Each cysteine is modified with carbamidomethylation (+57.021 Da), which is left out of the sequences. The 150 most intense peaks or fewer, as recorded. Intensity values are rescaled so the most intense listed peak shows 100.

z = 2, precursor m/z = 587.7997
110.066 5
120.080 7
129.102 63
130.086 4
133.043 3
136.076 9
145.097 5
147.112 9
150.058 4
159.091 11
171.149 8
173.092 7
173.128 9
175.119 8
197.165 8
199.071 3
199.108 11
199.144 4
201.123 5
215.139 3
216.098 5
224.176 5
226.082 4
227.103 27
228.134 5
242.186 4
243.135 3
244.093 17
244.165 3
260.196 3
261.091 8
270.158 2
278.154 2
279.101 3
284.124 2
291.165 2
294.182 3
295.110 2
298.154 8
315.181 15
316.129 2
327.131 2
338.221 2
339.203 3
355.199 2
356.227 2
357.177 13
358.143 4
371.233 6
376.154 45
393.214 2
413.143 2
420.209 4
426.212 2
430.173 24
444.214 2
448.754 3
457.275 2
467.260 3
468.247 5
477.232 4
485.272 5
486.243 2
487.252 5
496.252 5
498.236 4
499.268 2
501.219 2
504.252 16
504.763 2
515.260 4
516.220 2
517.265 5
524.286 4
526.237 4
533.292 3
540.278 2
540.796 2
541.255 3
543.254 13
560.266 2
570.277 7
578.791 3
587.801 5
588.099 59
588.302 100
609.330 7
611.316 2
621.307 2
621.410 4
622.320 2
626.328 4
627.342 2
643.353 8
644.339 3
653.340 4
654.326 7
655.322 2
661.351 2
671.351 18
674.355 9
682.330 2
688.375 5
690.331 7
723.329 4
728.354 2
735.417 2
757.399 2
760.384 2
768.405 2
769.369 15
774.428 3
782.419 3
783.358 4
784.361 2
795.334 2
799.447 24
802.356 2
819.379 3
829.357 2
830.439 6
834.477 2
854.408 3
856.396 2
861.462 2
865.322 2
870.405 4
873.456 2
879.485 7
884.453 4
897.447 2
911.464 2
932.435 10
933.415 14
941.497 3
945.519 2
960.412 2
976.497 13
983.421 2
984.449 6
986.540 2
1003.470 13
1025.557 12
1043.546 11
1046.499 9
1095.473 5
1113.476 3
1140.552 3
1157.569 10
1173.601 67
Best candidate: KLNEWKPEM
Certainty: 0.99
Modifications: none | Molecular formula: C53H83N13O15S | Monoisotopic mass: 1173.5852 Da | Error: -0.3 ppm | Explained intensity: 26% | Backbone bonds with an ion: 8 of 8 | Protein match: Uncharacterized protein (g.21967, A0A1B6GLW6) | Measured neutral mass: 1173.585 Da | Stretches of unproven order: none
Ions assigned: 150.058 (y1+ +M) | 279.101 (y2+ +E) | 376.154 (y3+ +P) | 504.252 (y4+ +K) | 690.331 (y5+ +W) | 819.379 (y6+ +E) | 933.415 (y7+ +N) | 1046.499 (y8+ +L) | 242.186 (b2+ +KL) | 356.227 (b3+ +N) | 485.272 (b4+ +E) | 671.351 (b5+ +W) | 799.447 (b6+ +K) | 448.754 (b7++ +P) | 261.091 (y2-H2O+) | 358.143 (y3-H2O+) | 486.243 (y4-H2O+) | 224.176 (b2-H2O+) | 338.221 (b3-H2O+) | 339.203 (b3-NH3+) | 467.260 (b4-H2O+) | 468.247 (b4-NH3+) | 653.340 (b5-H2O+) | 654.326 (b5-NH3+) | 782.419 (b6-NH3+) | 504.763 (b8-NH3++) | 457.275 (a4+) | 643.353 (a5+) | 578.791 (precursor-H2O++) | 587.801 (precursor++) | 355.199 (int. KPE) | 357.177 (int. LNE) | 430.173 (int. NEW) | 543.254 (int. LNEW) | 159.091 (imm. W)

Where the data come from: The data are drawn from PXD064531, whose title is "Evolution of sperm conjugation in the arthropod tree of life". The sample: organism: Cuerna striata; material: spermatostyles (pooled from several males); extract: SDS-PAGE gel slice, in-gel tryptic digest; fraction: gel slice 4. The proteins underwent trypsin digestion. Measurements were performed with Orbitrap Fusion Lumos as the instrument.